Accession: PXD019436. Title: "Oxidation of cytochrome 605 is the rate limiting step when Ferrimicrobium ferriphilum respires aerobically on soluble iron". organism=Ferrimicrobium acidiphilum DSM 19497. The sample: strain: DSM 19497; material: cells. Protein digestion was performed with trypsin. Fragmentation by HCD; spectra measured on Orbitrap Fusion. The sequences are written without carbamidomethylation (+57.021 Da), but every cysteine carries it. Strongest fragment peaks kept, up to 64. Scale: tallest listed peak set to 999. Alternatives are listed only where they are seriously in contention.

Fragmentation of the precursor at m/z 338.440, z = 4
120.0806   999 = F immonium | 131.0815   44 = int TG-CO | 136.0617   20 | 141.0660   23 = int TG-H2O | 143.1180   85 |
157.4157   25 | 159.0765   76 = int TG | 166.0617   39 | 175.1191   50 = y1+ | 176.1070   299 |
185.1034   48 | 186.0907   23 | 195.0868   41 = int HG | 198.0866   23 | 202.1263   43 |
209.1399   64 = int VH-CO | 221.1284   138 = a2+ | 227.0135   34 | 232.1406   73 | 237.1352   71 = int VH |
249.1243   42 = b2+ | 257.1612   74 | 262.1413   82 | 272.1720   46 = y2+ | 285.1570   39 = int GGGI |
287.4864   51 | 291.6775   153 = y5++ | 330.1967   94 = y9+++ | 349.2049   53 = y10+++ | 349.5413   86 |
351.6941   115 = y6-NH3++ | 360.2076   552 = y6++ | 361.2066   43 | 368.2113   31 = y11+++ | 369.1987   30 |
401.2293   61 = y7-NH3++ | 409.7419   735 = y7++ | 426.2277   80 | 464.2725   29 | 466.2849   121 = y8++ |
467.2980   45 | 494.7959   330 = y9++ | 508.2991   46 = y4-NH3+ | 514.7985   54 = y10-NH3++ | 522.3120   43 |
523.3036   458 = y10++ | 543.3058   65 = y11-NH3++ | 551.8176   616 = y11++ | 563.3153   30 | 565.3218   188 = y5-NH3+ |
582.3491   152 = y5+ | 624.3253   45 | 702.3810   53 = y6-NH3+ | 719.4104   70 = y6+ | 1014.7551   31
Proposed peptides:
1) FTGGGIVHGPRPR, 0.99
Modifications: none
Formula: C60H95N21O15
Calculated mass: 1349.7317 Da
Bonds covered: 9 of 12
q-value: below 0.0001
Organism: Ferrimicrobium acidiphilum
Order taken from the database: F1-T2, G9-R11